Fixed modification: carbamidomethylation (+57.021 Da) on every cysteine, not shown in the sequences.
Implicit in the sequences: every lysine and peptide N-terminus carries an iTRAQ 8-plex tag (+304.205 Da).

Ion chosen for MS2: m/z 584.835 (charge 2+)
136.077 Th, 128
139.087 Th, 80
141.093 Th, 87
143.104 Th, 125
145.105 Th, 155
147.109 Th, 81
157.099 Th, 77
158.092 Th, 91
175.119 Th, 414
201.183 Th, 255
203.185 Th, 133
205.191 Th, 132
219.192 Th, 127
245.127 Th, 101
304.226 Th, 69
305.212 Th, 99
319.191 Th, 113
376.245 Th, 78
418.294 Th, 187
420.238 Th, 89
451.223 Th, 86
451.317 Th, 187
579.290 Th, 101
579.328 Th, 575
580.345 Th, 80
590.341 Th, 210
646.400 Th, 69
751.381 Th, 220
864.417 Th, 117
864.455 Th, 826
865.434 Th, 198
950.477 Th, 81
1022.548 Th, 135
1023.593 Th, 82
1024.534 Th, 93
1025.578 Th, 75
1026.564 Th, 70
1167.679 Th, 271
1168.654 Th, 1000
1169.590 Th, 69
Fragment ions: y1-NH3 at 158.092, y1 at 175.119, y2-NH3 at 245.127, intact tag at 305.212, b1 at 418.294, y5 at 579.328, b3 at 590.341, y7 at 751.381
Assignment: LGDFGLSR
Confidence: 0.90
PTMs: only the fixed ones | Formula: C45[13C]7H85N14[15N]O15 | Intensity explained: 26% | Bond coverage: 3 of 7

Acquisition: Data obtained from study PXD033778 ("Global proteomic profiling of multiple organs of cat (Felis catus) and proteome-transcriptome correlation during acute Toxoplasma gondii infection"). Sample organism: Felis catus. Proteins were proteolysed with trypsin. The instrument used was TripleTOF 5600.